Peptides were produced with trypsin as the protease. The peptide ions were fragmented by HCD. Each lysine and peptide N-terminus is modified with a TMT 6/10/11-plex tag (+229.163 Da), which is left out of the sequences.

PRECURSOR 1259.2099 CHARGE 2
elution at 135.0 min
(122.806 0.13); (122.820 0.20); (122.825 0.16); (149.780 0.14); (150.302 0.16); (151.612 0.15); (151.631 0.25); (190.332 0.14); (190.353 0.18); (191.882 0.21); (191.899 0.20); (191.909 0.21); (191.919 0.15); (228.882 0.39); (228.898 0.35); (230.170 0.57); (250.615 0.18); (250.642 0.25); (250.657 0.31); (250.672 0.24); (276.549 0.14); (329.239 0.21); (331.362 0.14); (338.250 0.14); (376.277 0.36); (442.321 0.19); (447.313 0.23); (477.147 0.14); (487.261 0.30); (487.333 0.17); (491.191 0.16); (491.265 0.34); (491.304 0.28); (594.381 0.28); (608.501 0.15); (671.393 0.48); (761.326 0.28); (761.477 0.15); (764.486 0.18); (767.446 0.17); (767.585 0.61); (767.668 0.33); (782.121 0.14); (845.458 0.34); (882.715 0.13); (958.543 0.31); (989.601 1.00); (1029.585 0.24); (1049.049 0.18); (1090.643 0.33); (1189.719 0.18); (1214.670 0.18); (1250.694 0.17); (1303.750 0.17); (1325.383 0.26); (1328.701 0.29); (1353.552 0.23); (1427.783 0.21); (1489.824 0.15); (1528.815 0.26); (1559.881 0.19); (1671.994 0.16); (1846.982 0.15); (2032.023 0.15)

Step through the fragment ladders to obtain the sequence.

Precursor record: m/z 1259.2099 | charge 2+ | neutral mass 2516.405 Da.

y series read C-terminus first; origin at water plus a proton (19.018):
y1 376.277: +357.259 = K(+229.16)
y2 447.313: +71.036 = A
y3 594.381: +147.068 = F
y5 764.486: +170.105 = possibly A + V, or G + L/I
y7 989.601: +225.115 = possibly P + Q
y8 1090.643: +101.042 = T
y9 1189.719: +99.076 = V
y10 1303.750: +114.031 = N
y? 1559.881: +256.131 = tentatively Q + Q
The last y ion falls 957.53 short of MH+, which corresponds to a gap, left open

b series, N-terminal residue first, counted from a proton (1.007):
b1 329.239: +328.232 = V with the terminal +229.16
b2 442.321: +113.082 = L/I
b4 671.393: +229.072 = possibly D + N
b6 845.458: +174.065 = possibly A + C, or S + S
b7 958.543: +113.085 = L/I
b8 1029.585: +71.042 = A
b10 1214.670: +185.085 = possibly A + N, or G + Q
b11 1328.701: +114.031 = N
b12 1427.783: +99.082 = V
b13 1528.815: +101.032 = T

That gives VL{229.072}{174.065}LA{185.085}NVT{225.115}{170.105}FAK; these steps do not settle the rest. L = Leu or Ile.

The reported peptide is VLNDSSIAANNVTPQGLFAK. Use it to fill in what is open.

- ND: calculated 229.070, observed 229.072
- SS: calculated 174.064, observed 174.065
- AN: calculated 185.080, observed 185.085
- PQ: calculated 225.111, observed 225.115
- GL: calculated 170.106, observed 170.105
Whole peptide: calculated 2516.400 Da, measured 2516.405.

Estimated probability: 0.99
Explained peaks: 989.60 y7+ | 230.17 whole tag | 671.39 b4+ | 376.28 y1+ | 845.46 b6+ | 1090.64 y8+ | 958.54 b7+ | 1328.70 b11+ | 594.38 y3+ | 1528.82 b13+ | 1029.59 b8+ | 447.31 y2+ | 329.24 b1+ | 1427.78 b12+ | 442.32 b2+ | 1559.88 y13+ | 764.49 y5+ | 1189.72 y9+ | 1214.67 b10+ | 1250.69 p-NH3++ | 1303.75 y10+